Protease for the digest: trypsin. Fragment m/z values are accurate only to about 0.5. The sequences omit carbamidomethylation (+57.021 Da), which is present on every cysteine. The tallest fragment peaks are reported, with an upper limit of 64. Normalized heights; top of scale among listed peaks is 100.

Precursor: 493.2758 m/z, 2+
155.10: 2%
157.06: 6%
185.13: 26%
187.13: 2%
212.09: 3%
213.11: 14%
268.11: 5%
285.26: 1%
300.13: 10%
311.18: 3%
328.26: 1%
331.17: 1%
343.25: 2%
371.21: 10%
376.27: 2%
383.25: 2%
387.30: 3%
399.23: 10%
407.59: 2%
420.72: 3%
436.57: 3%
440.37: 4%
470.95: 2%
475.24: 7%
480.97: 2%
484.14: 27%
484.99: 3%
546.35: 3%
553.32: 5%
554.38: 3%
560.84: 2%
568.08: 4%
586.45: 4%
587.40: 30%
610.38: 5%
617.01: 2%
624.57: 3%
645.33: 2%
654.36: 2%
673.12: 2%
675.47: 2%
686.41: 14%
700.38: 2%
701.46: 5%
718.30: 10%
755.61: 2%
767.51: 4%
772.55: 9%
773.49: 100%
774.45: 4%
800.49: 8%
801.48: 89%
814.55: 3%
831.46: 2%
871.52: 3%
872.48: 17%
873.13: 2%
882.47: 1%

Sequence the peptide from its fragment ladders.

With a charge of 2+, the precursor at m/z 493.2758 amounts to 984.537 Da as a neutral molecule.

In the y series, reading runs from the C-terminus and begins at water plus a proton (19.018):
y? 155.10: +136.08 = residues not identified by this step
y? 212.09: +56.99 = G
y? 311.18: +99.09 = V
y? 440.37: +129.19 = E
y? 587.40: +147.03 = F
y? 686.41: +99.01 = V
y? 801.48: +115.07 = D
y? 872.48: +71.00 = A
From the last y ion to the whole peptide (MH+): 113.06 = L/I

b ions read from the N-terminal end; the starting point is a proton (1.007):
b2 185.13: +184.12 = a gap, perhaps A + L/I, or P + S
b3 300.13: +115.00 = D
b4 399.23: +99.10 = V
b5 546.35: +147.12 = F
b6 675.47: +129.12 = E
b7 774.45: +98.98 = V
b8 831.46: +57.01 = G
Spacing between the final b ion and MH+ minus water: 136.07 = residues not identified by this step

Together the steps give LADVFEVG[gap 136.08], with each open stretch written as its mass. L = Leu or Ile.

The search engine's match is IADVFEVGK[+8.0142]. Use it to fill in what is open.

136.08 = K[+8.0142] (calculated 136.109)
Its calculated mass is 984.537 Da, and the precursor gives 984.537.

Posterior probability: 0.99
Interpreted peaks:
y1: 155.10
y2: 212.09
y3: 311.18
y4: 440.37
y5: 587.40
y6: 686.41
y7: 801.48
y8: 872.48
b2: 185.13
b3: 300.13
b4: 399.23
b5: 546.35
b6: 675.47
b7: 774.45
b8: 831.46
a2: 157.06
a4: 371.21
precursor-H2O 2+: 484.14